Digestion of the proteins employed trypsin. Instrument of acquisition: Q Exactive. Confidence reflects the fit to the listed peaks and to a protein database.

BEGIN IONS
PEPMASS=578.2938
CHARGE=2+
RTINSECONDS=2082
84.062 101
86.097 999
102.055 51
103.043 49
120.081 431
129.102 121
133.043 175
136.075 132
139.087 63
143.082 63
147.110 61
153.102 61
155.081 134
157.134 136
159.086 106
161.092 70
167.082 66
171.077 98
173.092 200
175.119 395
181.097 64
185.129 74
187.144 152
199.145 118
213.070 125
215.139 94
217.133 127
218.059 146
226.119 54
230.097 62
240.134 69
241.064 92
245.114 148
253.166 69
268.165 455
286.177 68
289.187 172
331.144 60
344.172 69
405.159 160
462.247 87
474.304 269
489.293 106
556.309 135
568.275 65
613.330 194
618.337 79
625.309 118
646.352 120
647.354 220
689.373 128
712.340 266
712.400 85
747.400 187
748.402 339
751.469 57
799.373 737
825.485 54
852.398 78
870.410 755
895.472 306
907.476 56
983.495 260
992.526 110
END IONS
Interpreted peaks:
* 175.12 = y1
* 462.25 = y3
* 625.31 = y4
* 712.34 = y5
* 799.37 = y6
* 870.41 = y7
* 983.50 = y8
* 173.09 = b2
* 286.18 = b3
* 344.17 = y2-17
* 852.40 = y7-18
* 155.08 = b2-18
* 268.17 = b3-18
* 157.13 = int. LA-28
* 185.13 = int. LA
* 187.14 = int. TL-28
* 215.14 = int. TL
* 86.10 = L/I immonium
* 136.08 = Y immonium
Peptide candidates:
#1 ATLASSYTWR (confidence 99%)
Modified residues: none; Calculated monoisotopic mass: 1154.5720 Da; Precursor mass error: +0.9 ppm; Intensity explained: 49%; Cleavages seen: 7 of 9; Stretches of unproven order: A1-T2, T8-W9
Apparently also in the isolation window: GC(cam)LLVGPPGTGK [z=2] - b2 218.06, b3 331.14, y6 556.31, y7 613.33, y8 712.40, y9 825.49